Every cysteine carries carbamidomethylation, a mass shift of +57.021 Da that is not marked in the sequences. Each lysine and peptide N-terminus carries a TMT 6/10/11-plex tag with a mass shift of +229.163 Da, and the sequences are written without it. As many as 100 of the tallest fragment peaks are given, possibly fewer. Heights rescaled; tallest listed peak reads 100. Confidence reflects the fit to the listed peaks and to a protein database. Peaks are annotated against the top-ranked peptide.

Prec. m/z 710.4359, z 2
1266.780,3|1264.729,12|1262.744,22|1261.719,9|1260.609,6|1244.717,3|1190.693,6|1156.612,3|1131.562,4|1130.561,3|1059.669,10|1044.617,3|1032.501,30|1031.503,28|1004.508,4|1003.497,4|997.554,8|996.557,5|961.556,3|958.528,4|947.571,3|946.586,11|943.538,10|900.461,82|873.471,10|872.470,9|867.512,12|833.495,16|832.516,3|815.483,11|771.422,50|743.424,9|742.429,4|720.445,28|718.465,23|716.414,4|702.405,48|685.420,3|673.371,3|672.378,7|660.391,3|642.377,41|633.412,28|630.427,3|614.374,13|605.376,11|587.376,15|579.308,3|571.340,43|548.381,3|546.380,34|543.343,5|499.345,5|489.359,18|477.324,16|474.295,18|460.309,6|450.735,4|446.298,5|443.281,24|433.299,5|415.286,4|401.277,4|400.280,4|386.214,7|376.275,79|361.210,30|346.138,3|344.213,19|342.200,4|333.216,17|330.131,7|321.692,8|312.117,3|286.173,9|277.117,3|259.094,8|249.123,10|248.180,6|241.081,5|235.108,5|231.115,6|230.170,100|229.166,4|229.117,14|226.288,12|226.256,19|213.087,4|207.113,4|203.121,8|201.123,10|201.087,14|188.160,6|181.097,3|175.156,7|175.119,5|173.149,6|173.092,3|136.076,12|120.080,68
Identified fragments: y1 at 376.275 | y2 at 477.324 | y3 at 605.376 | y4 at 718.465 | y5 at 833.495 | y6 at 946.586 | y7 at 1059.669 | b1 at 361.210 | b2 at 474.295 | b3 at 587.376 | b4 at 702.405 | b5 at 815.483 | b6 at 943.538 | a1 at 333.216 | a2 at 446.298 | int. LLD at 342.200 | intact tag at 230.170
Best match: MLLDLQTK
Posterior probability: 99%
Other candidates: none
PTMs: only the fixed ones
Calculated monoisotopic mass: 1418.8573 Da
Precursor mass error: -0.0 ppm
Share of listed intensity explained: 31%
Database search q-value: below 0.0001
Protein match: Hyaluronan mediated motility receptor (HMMR, O75330)
Taxon: Homo sapiens
Neutral mass: 1418.857 Da

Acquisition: The analysed material came from Homo sapiens. Recorded for this sample: strain: SaOS-2; material: osteosarcoma cells; tmt mix: MST4 overexpression and empty vector control, three replicates each. Proteins were cut into peptides with trypsin. Spectra from Orbitrap Fusion, fragmentation method HCD.